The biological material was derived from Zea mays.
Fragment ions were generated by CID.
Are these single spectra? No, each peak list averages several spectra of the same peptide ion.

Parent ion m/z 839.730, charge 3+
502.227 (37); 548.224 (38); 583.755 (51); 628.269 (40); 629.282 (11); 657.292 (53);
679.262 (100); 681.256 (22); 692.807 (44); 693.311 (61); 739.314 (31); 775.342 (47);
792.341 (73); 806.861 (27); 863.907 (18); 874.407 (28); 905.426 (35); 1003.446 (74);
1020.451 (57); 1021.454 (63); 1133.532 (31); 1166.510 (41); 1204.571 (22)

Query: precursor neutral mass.
Subtract 1.00728 from the m/z and multiply the result by 3: 2516.168 Da.

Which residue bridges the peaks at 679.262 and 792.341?
The separation is 113.079, consistent with leucine or isoleucine (L/I) at residue mass 113.084.

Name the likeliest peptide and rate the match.
HNTQFFVEYFALDLLMDNDGK, 0.99

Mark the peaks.
b8++ (502.227) | y5 (548.224) | b9++ (583.755) | b5 (628.269) | b5 13C (629.282) | b10++ (657.292) | y6 (679.262) | b11++ (692.807) | b11++ 13C (693.311) | b6 (775.342) | y7 (792.341) | b13++ (806.861) | b7 (874.407) | y8 (905.426) | b8 (1003.446) | y9 (1020.451) | y9 13C (1021.454) | y10 (1133.532) | b9 (1166.510) | y11 (1204.571)

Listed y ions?
y5, y6, y7, y8, y9, y10 and y11.

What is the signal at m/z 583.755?
m/z 583.755 is b9++: the first 9 residues (HNTQFFVEY), charge 2+.